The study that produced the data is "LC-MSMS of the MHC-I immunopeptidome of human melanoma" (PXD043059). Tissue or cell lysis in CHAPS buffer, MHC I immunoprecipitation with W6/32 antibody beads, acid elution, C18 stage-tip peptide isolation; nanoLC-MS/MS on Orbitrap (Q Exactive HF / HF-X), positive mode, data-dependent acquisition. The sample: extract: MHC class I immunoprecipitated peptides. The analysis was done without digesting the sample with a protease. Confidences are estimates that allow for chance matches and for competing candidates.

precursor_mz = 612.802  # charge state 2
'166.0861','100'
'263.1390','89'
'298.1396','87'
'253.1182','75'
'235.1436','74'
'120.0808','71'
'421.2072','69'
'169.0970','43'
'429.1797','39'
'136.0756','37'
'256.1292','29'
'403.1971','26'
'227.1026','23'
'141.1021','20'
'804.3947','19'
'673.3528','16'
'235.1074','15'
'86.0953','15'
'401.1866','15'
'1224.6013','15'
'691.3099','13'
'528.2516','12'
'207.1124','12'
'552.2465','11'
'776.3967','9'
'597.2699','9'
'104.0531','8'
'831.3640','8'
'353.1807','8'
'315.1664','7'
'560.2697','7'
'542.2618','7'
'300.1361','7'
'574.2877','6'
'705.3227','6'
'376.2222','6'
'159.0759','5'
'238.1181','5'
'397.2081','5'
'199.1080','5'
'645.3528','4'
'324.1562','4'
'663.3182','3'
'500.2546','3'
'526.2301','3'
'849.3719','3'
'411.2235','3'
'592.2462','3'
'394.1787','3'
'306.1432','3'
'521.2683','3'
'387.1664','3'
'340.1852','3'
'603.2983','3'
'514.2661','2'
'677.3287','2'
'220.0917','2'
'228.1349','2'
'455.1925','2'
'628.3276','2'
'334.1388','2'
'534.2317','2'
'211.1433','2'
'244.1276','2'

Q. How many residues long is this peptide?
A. Number of residues: 11.

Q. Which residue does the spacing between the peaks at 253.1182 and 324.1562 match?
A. The distance between the peaks is 71.0380, which fits the residue mass of alanine (A), 71.0371.

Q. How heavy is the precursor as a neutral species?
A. The calculation (m/z − 1.00728) × 2 returns 1223.589 Da.

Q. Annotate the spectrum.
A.
y1 +F	166.0861
y2 +S	253.1182
y3 +A	324.1562
y4 +P	421.2072
y5 +M	552.2465
y8 +PEA	849.3719
b2 +VY	263.1390
b3 +L	376.2222
b6 +PEA	673.3528
b7 +M	804.3947
y2-H2O	235.1074
y3-H2O	306.1432
y4-H2O	403.1971
y5-H2O	534.2317
y8-H2O	831.3640
a2	235.1436
a7	776.3967
prec	1224.6013
internal PA-CO	141.1021
internal AS	159.0759
internal PA	169.0970
internal PE-CO	199.1080
internal LP	211.1433
internal PE	227.1026
internal PAS-H2O	238.1181
internal PAS	256.1292
internal PEA	298.1396
internal AMP	300.1361
internal LPE	340.1852
internal MPAS	387.1664
internal LPEA	411.2235
internal PEAM	429.1797
internal PEAMP	526.2301
internal PEAMPA	597.2699
imm. L/I	86.0953
imm. M	104.0531
imm. F	120.0808
imm. Y	136.0756

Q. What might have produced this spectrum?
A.
1. VYLPEAMPASF, probability 99%

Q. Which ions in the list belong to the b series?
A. b2, b3, b6 and b7.